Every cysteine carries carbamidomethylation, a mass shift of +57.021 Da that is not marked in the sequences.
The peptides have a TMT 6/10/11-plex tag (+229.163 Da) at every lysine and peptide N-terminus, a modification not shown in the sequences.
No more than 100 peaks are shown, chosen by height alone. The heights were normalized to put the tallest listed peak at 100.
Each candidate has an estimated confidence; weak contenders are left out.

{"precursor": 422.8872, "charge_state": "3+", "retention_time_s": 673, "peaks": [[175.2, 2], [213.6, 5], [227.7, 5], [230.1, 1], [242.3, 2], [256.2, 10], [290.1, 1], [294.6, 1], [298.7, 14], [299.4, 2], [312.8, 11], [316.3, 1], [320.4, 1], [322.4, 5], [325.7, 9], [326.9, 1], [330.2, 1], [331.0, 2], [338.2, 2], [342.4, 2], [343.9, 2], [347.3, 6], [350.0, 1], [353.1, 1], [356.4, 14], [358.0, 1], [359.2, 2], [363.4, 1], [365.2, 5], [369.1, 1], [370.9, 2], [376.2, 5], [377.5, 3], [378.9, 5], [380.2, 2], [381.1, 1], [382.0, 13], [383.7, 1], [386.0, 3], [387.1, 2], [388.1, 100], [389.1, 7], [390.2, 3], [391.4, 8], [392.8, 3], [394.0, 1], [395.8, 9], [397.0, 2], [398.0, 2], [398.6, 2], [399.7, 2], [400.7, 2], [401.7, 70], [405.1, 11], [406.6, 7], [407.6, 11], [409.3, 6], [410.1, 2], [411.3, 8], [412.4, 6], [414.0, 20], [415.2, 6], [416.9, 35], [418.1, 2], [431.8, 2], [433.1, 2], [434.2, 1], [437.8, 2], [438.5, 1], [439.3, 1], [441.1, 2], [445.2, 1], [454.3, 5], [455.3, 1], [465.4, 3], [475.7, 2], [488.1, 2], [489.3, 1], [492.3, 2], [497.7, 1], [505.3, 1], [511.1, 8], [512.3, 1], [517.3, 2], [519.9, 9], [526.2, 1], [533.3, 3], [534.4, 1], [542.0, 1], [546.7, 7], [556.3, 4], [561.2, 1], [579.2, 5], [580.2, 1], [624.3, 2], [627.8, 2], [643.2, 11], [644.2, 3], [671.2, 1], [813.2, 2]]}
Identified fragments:
ion	m/z
y(2)	338.2
y(3)	409.3
y(4)	556.3
y(5)	643.2
y(7)++	407.6
b(2)	454.3
b(3)	511.1
b(3)++	256.2
b(4)	624.3
b(4)++	312.8
b(5)++	356.4
b(7)++	465.4
b(8)++	546.7
parent-H2O+++	416.9
y(3) M+1	410.1
b(2) M+1	455.3
b(3) M+1	512.3
y(5) M+1	644.2
Best candidate: SHGLSM[+15.9949]AYR
Probability correct: 99%
Other contenders: none
Modifications: oxidation on M6
Formula: C51[13C]4H88N15[15N]O16S
Precursor mass error: +0.6 ppm
Share of listed intensity explained: 24%
Source protein: Integrator complex subunit 6 (INTS6, Q9UL03)
Taxon: Homo sapiens
Precursor neutral mass: 1265.640 Da

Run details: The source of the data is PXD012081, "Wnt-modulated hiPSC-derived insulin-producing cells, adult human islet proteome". The sample was obtained from Homo sapiens. Experimental condition: run type: fraction series; material: hiPSC-derived pancreatic endocrine cells and adult pancreatic islets (mixed in TMT pool); extract: basic pH reversed-phase peptide fraction. Digest: trypsin. Instrument and fragmentation method: Orbitrap Fusion, CID. Fragments were measured at unit resolution, so match them within 0.5 m/z.